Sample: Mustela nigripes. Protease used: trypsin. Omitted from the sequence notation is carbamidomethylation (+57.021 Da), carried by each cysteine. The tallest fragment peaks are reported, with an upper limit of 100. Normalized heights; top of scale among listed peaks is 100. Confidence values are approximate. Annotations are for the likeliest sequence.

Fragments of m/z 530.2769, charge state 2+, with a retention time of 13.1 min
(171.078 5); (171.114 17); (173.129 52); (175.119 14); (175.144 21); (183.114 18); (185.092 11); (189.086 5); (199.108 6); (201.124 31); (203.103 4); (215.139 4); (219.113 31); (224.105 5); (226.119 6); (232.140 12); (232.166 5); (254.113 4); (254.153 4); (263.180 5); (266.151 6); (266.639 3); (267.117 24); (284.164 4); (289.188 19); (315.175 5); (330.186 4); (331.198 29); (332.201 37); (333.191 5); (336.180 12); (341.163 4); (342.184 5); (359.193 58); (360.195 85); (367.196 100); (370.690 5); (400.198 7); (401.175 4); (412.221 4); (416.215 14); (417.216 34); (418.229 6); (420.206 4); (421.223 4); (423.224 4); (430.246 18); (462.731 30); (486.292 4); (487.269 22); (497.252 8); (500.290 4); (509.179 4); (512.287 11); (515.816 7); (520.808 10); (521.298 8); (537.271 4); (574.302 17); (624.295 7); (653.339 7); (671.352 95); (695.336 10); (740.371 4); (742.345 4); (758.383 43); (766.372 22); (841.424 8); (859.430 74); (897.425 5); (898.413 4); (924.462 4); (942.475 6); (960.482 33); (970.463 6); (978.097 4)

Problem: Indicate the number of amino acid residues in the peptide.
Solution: 10 amino acid residues.

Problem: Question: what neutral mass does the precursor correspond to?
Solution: The expression (m/z − 1.00728) × 2 evaluates to 1058.539 Da.

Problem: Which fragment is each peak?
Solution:
333.191	y2+
430.246	y3+
487.269	y4+
574.302	y5+
671.352	y6+
336.180	y6++
758.383	y7+
859.430	y8+
960.482	y9+
201.124	b2+
653.339	y6-H2O+
740.371	y7-H2O+
370.690	y7-H2O++
841.424	y8-H2O+
942.475	y9-H2O+
183.114	b2-H2O+
284.164	b3-H2O+
173.129	a2+
341.163	internal GPW

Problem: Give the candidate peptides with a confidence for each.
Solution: VTTSPSGPWK (secure, 99%)